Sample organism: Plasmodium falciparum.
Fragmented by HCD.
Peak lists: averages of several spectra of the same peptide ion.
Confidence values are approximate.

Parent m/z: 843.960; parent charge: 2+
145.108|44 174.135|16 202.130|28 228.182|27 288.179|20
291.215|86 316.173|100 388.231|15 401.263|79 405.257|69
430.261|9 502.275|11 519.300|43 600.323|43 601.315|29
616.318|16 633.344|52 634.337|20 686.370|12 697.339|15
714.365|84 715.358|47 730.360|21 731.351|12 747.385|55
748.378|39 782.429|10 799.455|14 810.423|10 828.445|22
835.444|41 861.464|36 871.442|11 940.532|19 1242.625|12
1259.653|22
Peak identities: 291.215 y1+ +K(+144.10); 405.257 y2+ +N; 519.300 y3+ +N; 633.344 y4+ +N; 747.385 y5+ +N; 686.370 y11++; 202.130 b1+ +(+144.10)-G; 316.173 b2+ +N; 600.323 b5+ +LGN; 714.365 b6+ +N; 940.532 b8+ +IL; 388.231 y2-NH3+; 502.275 y3-NH3+; 616.318 y4-NH3+; 730.360 y5-NH3+; 697.339 b6-NH3+; 810.423 b7-NH3+; 174.135 a1+; 288.179 a2+; 401.263 a3+; 835.444 prec-NH3++; 145.108 whole tag; 634.337 y4+ isotope; 715.358 b6+ isotope; 731.351 y5-NH3+ isotope; 748.378 y5+ isotope
Top candidate: (+144.10)-GNLGNNILNNNNK(+144.10) [confident]
Modifications: an iTRAQ 4-plex tag on the N-terminus and an iTRAQ 4-plex tag on K13
Chemical formula: C64[13C]6H119N23[15N]2O23
Matched intensity: 84%
Cleavages seen: 9 of 12